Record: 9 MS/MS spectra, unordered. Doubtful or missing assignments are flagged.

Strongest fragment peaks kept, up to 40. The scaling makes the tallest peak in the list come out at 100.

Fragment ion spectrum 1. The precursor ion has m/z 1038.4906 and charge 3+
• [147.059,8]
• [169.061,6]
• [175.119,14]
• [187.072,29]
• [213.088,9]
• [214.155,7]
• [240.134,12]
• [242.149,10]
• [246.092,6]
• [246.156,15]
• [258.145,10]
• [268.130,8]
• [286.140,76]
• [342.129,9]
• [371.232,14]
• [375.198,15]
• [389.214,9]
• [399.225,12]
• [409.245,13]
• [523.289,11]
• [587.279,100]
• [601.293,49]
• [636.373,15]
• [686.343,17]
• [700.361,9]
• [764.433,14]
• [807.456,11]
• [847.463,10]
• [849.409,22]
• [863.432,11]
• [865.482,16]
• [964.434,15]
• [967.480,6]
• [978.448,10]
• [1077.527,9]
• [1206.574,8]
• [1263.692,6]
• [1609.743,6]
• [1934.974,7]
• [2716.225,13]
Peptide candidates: no peptide assigned
Precursor neutral mass: 3112.450 Da

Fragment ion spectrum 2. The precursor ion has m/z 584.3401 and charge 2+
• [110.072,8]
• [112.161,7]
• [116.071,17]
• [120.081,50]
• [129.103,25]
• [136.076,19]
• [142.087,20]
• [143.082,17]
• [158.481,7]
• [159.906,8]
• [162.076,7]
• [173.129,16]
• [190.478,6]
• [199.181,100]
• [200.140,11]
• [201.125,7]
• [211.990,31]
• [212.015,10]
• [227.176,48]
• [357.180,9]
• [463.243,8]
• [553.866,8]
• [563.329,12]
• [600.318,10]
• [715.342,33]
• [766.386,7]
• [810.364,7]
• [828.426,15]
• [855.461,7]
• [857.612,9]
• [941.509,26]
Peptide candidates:
1. LIIIDE[+14.0157]ANPR (prob. 35%)
Precursor neutral mass: 1166.666 Da
Assignments:
ion	m/z
a2	199.181
b2	227.176
y5	600.318
y6	715.342
y7	828.426
y8	941.509

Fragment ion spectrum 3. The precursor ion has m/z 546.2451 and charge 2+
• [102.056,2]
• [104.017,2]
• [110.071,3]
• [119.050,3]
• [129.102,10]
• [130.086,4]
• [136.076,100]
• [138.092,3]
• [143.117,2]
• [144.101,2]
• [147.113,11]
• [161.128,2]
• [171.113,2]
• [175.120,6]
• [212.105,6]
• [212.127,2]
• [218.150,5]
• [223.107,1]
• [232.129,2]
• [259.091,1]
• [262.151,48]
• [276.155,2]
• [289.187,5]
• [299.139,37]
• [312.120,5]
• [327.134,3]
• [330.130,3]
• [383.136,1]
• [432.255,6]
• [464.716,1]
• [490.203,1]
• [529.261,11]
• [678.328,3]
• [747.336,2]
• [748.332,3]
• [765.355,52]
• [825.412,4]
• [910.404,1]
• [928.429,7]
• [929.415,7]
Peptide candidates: unassigned
Precursor neutral mass: 1090.476 Da

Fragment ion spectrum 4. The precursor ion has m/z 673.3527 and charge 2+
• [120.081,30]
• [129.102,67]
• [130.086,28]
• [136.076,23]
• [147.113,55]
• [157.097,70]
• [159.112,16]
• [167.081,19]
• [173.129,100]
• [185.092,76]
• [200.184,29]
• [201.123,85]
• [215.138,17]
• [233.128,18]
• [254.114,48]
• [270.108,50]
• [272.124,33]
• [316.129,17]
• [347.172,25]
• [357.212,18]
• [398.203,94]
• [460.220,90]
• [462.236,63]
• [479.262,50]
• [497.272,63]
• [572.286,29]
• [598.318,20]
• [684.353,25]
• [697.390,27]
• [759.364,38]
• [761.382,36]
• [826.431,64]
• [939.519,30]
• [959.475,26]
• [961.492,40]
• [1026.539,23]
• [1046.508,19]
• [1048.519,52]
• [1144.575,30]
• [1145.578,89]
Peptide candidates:
1. LSPSSLGLEPW[+31.9898]K (prob. 90%)
Modifications: dioxidation on W11 | Precursor neutral mass: 1344.691 Da
Assignments:
ion	m/z
y1-H2O	129.102
y1-NH3	130.086
y1	147.113
a2	173.129
b2	201.123
int SPS-H2O	254.114
int SPS	272.124
y2-H2O	347.172
y3	462.236
y6	761.382
y8	961.492
y9	1048.519
y10	1145.578

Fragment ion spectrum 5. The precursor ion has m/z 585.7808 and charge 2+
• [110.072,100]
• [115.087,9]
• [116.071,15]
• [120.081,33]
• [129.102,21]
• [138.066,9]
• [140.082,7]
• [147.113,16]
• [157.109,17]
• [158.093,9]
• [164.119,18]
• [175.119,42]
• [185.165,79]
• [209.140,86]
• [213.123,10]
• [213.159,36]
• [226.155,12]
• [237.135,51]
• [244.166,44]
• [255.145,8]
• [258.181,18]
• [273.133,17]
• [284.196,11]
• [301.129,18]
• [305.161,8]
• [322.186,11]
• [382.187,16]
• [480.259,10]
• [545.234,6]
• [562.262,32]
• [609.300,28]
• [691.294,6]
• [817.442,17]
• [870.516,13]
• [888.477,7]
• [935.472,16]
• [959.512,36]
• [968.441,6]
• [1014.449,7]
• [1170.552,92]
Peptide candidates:
1. RE[+14.0157]FDEGTFR (prob. 60%)
2. REFD[+14.0157]EGTFR (prob. 30%)
The fragments leave the site open.
Precursor neutral mass: 1169.547 Da
Assignments (top candidate):
ion	m/z
imm(F)	120.081
y1-H2O	157.109
y1-NH3	158.093
y1	175.119
y2-NH3	305.161
y2	322.186
y4	480.259
b4-NH3	545.234
b4	562.262
y5	609.300
b5	691.294
y8	1014.449
precursor	1170.552

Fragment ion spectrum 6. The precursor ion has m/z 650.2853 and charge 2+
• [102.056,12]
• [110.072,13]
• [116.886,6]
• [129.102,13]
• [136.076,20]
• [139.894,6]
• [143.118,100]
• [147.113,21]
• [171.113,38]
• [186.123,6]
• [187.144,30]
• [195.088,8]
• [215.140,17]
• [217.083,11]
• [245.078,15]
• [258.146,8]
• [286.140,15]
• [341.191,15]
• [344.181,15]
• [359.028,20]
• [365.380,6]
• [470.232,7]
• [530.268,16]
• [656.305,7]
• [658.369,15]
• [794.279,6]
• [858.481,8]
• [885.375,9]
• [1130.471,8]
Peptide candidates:
1. GLDENDWEGHK (prob. 99%)
Modifications: none | Precursor neutral mass: 1298.556 Da | Specificity: one end was not made by the enzyme
Assignments:
ion	m/z
imm(E)	102.056
imm(H)	110.072
y1-H2O	129.102
a2	143.118
y1	147.113
b2	171.113
int GH	195.088
a3	258.146
b3	286.140
y3	341.191
y4	470.232
y5	656.305
y7	885.375

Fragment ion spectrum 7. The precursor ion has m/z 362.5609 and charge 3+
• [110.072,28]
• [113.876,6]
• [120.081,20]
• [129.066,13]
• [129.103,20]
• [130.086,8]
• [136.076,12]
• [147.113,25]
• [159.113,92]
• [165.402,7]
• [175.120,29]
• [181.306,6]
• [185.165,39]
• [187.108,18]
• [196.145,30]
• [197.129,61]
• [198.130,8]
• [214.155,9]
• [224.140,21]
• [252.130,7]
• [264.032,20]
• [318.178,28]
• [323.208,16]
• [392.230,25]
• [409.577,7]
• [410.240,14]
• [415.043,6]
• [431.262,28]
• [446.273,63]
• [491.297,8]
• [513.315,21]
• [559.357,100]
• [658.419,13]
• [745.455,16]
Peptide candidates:
1. QLVSVIE[+14.0157]RK (prob. 50%)
2. QLVSVIER[+14.0157]K (prob. 40%)
The fragments leave the site open.
Precursor neutral mass: 1084.661 Da
Assignments (top candidate):
ion	m/z
y1-H2O	129.103
y1-NH3	130.086
y1	147.113
a2	214.155
b2-H2O	224.140
b3-H2O	323.208
b4-H2O	410.240
y3	446.273
y4	559.357
y5	658.419
y6	745.455

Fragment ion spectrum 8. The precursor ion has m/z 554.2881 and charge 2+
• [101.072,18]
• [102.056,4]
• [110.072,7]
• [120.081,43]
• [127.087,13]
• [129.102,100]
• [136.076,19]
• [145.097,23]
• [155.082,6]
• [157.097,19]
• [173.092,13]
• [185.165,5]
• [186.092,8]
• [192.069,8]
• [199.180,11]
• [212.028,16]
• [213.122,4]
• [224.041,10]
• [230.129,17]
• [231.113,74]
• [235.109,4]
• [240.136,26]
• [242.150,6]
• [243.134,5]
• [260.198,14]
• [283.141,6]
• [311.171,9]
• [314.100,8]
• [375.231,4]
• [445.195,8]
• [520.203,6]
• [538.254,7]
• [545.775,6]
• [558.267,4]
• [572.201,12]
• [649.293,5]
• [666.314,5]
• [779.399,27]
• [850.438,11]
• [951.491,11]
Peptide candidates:
1. GVTALQM[+31.9898]DIK (prob. 90%)
Modifications: dioxidation on M7 | Precursor neutral mass: 1106.562 Da
Assignments:
ion	m/z
imm(Q)	101.072
a2	129.102
int TA-CO	145.097
int TA-H2O	155.082
b2	157.097
int TA	173.092
b3-H2O	240.136
int LQ	242.150
y2	260.198
b4-H2O	311.171
y3	375.231
y4	538.254
precursor-NH3^2	545.775
y5-NH3	649.293
y5	666.314
y6	779.399
y7	850.438
y8	951.491

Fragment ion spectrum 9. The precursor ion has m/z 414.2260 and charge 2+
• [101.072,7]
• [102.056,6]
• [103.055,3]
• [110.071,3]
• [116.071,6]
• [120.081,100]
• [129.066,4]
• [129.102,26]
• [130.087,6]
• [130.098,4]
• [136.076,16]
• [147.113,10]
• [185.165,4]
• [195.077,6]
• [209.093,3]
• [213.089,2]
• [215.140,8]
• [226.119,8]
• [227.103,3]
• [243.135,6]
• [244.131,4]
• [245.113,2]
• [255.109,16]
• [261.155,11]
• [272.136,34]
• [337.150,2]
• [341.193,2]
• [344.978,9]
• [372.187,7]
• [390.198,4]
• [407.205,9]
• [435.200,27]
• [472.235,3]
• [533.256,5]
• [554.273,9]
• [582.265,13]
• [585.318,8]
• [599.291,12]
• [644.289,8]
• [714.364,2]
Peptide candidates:
1. LEIMGHK (prob. 90%)
Modifications: none | Precursor neutral mass: 826.437 Da | Specificity: one end was not made by the enzyme
Assignments:
ion	m/z
imm(E)	102.056
imm(H)	110.071
y1-H2O	129.102
y1-NH3	130.087
y1	147.113
a2	215.140
b2	243.135
y3	341.193
y4	472.235
y5	585.318
y6	714.364

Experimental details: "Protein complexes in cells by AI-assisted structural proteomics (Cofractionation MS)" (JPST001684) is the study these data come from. Species: Bacillus subtilis subsp. subtilis str. 168. Digest: trypsin. MS instrument: Q Exactive.